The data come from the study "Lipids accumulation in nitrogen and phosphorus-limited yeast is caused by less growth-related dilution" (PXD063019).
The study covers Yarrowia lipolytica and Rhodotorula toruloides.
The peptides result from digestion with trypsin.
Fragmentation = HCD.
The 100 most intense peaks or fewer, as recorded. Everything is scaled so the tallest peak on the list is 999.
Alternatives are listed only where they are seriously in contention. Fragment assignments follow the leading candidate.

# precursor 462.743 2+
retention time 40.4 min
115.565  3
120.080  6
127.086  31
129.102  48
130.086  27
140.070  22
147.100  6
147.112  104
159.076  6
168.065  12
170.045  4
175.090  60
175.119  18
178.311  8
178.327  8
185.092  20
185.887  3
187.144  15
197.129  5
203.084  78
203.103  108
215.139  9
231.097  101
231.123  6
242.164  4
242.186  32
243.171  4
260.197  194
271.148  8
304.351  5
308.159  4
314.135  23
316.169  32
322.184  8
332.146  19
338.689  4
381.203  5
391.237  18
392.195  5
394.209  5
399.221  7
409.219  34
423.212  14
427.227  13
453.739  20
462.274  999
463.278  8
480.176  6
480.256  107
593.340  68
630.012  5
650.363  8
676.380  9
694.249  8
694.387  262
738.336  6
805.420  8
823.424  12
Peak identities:
mz,ion
120.080,immonium F
159.076,AS internal
175.119,y1
187.144,TL-CO internal
197.129,TL-H2O internal
203.103,a2
215.139,TL internal
231.097,b2
314.135,b3-H2O
322.184,y2
332.146,b3
338.689,y6-H2O++
392.195,y3-NH3
409.219,y3
453.739,precursor-H2O++
480.256,y4
593.340,y5
676.380,y6-H2O
694.387,y6
805.420,y7-H2O
823.424,y7
Peptide call: TETLASFR (confidence 99%)
Chemical formula: C40H65N11O14
Intensity explained: 32%
Cleavages seen: 7 of 7
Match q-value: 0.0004
Observed mass: 923.471 Da